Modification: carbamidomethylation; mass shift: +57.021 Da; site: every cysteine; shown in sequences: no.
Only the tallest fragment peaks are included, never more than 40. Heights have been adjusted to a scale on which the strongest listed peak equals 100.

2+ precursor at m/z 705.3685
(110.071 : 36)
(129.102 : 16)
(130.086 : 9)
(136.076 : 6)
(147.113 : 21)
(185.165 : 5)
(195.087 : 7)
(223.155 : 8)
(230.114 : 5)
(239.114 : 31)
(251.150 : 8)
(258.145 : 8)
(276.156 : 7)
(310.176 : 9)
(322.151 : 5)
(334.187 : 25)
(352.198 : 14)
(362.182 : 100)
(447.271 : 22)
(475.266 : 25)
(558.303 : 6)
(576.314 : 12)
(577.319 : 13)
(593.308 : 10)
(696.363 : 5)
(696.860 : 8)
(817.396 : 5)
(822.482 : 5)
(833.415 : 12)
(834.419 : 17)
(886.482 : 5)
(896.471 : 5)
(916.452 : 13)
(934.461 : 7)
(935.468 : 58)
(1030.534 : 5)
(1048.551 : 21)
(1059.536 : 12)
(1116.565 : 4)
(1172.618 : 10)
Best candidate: [Gln->pyro-Glu]-QLHITQETLSEK (99%)
Modifications: cyclisation to pyroglutamate on the N-terminus
Mass error: +1.9 ppm
Intensity explained: 82%
Backbone bonds with an ion: 8 of 11
Protein: Spindle assembly abnormal protein 6 homolog (Sass6, Q80UK7)
Observed mass: 1408.722 Da
Peak annotations: 147.11 y1 | 276.16 y2 | 577.32 y5 | 834.42 y7 | 935.47 y8 | 1048.55 y9 | 593.31 y10++ | 362.18 b3 | 475.27 b4 | 576.31 b5 | 833.42 b7 | 934.46 b8 | 129.10 y1-H2O | 130.09 y1-NH3 | 258.15 y2-H2O | 817.40 y7-NH3 | 558.30 b5-H2O | 916.45 b8-H2O | 1116.57 b10-H2O | 334.19 a3 | 447.27 a4 | 696.36 prec-H2O++ | 696.86 prec-NH3++ | 223.16 internal LH-CO | 230.11 internal TQ | 251.15 internal LH | 352.20 internal HIT | 110.07 Imm-H

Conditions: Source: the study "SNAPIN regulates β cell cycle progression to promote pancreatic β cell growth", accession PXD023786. The sample comes from Mus musculus. Recorded for this sample: strain: Min6; material: pancreatic beta cell line cells; treatment: anti-Flag pull-down; extract: Flag immunoprecipitation eluate. Digest: trypsin. Instrument used: Orbitrap Fusion Lumos. Fragmentation used: HCD.